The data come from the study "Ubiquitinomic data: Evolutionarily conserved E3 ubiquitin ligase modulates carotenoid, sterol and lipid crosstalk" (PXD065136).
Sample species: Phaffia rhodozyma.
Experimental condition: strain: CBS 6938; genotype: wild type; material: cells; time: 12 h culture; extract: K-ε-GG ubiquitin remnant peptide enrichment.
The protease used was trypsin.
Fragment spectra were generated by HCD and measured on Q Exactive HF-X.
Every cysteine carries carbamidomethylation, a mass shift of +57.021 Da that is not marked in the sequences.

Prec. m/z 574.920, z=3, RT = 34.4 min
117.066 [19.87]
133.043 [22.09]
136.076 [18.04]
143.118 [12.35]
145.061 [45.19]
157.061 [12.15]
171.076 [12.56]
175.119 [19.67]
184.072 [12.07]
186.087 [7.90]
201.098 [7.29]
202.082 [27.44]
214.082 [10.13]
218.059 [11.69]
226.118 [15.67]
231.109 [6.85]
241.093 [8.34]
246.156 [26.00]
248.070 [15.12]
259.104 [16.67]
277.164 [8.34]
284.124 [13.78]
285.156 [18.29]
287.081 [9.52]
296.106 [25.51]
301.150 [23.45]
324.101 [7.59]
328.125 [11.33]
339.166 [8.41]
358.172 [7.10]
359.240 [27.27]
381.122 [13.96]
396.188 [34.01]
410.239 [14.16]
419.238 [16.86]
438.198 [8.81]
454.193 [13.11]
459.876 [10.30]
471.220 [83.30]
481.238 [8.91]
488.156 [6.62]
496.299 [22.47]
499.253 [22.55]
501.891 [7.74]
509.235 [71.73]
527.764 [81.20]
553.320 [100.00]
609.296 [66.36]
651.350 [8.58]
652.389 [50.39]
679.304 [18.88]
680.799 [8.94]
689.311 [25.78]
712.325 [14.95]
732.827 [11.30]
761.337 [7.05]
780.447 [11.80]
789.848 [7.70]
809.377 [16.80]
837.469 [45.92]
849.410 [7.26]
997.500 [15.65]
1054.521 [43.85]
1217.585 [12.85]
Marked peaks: a2 at 117.066, Imm-C(cam) at 133.043, Imm-Y at 136.076, b2 at 145.061, y1 at 175.119, b3-H2O at 184.072, int GQ at 186.087, b3 at 202.082, int GC at 218.059, a4 at 231.109, b4-H2O at 241.093, y2 at 246.156, int SC at 248.070, b4 at 259.104, y5++ at 277.164, int GQV at 285.156, int CY-CO at 296.106, int CY at 324.101, b5-H2O at 328.125, y3 at 359.240, int CYG at 381.122, y8++ at 419.238, b6-H2O at 488.156, y4 at 496.299, y9++ at 499.253, y10++ at 527.764, y5 at 553.320, y11++ at 609.296, y6 at 652.389, y12-NH3++ at 680.799, y12++ at 689.311, y13++ at 732.827, y14++ at 761.337, y7 at 780.447, y15++ at 789.848, y8 at 837.469, y9 at 997.500, y10 at 1054.521, y11 at 1217.585
Call: SGGGSCYGCGQVGHLAR (99%)
Calculated monoisotopic mass: 1721.7362 Da
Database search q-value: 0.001
Source protein: Zinc knuckle domain protein (A0A0F7SHP6)
Observed mass: 1721.738 Da
Cleavage: one end was not made by the enzyme